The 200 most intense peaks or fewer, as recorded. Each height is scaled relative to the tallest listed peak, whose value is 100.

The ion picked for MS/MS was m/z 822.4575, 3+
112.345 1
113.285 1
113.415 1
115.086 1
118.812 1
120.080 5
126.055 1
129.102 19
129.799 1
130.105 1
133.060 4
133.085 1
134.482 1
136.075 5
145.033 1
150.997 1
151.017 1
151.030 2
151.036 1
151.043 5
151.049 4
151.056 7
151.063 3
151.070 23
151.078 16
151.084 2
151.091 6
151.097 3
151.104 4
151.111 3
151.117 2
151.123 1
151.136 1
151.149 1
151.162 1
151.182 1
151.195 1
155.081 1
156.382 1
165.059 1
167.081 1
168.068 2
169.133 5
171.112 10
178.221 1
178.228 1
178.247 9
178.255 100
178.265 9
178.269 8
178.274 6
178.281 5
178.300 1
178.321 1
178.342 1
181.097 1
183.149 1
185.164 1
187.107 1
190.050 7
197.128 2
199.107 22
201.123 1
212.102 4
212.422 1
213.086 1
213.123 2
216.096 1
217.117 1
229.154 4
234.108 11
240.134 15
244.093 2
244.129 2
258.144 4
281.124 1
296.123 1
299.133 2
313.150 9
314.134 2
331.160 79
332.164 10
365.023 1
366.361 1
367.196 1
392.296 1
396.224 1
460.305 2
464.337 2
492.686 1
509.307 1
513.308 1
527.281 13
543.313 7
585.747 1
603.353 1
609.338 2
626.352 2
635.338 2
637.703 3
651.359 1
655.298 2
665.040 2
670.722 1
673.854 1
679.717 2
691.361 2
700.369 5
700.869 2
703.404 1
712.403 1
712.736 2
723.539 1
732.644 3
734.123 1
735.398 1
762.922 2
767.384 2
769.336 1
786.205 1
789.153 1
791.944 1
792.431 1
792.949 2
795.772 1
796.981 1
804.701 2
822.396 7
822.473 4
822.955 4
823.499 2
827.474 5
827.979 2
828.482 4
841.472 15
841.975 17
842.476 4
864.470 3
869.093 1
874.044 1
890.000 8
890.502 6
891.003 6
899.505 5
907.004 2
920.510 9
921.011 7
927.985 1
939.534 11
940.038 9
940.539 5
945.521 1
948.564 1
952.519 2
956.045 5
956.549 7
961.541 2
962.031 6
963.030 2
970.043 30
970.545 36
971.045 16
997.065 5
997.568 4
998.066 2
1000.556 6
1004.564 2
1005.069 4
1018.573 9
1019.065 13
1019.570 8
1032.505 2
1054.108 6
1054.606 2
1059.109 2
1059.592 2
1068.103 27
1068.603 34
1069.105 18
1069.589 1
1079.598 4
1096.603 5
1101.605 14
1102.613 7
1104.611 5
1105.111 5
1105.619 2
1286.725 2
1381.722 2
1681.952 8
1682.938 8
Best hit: KEPGLQIWRVEKFDLVPVPTN
Match probability: 90%
Other contenders: nothing close
Modifications: none
Precursor mass error: +1.2 ppm
Matched intensity: 38%
Cleavages seen: 9 of 20
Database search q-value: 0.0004
Protein match: Gelsolin (GSN, P06396)
Protein positions: 64-84
Taxon: Homo sapiens
Neutral mass: 2464.351 Da
Stretches of unproven order: K1-E2, P3-Q6, I7-W8, R9-L15
Peak labels: y(1) +N (133.06), y(2) +T (234.11), y(3) +P (331.16), y(5) +PV (527.28), y(6) +V (626.35), y(15)^2+ (907.00), y(19)^2+ (1104.61), b(2) +KE (258.14), b(8) (952.52), b(15)^2+ (920.51), b(16)^2+ +V (970.04), b(17)^2+ +P (1018.57), b(18)^2+ +V (1068.10), y(2)-18 (216.10), y(3)-18 (313.15), y(3)-17 (314.13), y(16)-18^2+ (962.03), y(17)-17^2+ (1019.07), b(2)-18 (240.13), b(18)-18^2+ (1059.11), b(18)-17^2+ (1059.59), internal-PGLQ (396.22), internal-PGLQI (509.31), imm. F (120.08), y(3) isotope (332.16), b(15)^2+ isotope (921.01), b(16)^2+ isotope (970.55), b(16)^2+ 2nd isotope (971.05), y(17)-17^2+ isotope (1019.57), b(18)^2+ isotope (1068.60), b(18)^2+ 2nd isotope (1069.11), y(19)^2+ isotope (1105.11), y(19)^2+ 2nd isotope (1105.62)

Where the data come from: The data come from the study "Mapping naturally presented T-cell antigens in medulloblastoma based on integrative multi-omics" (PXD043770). The sample is from Homo sapiens. Sample details: material: brain tumor tissue; clinical group: medulloblastoma; extract: HLA class II immunoprecipitation (Tü39 and L243). The samples were not digested with a protease. Setup: Orbitrap Fusion Lumos, HCD.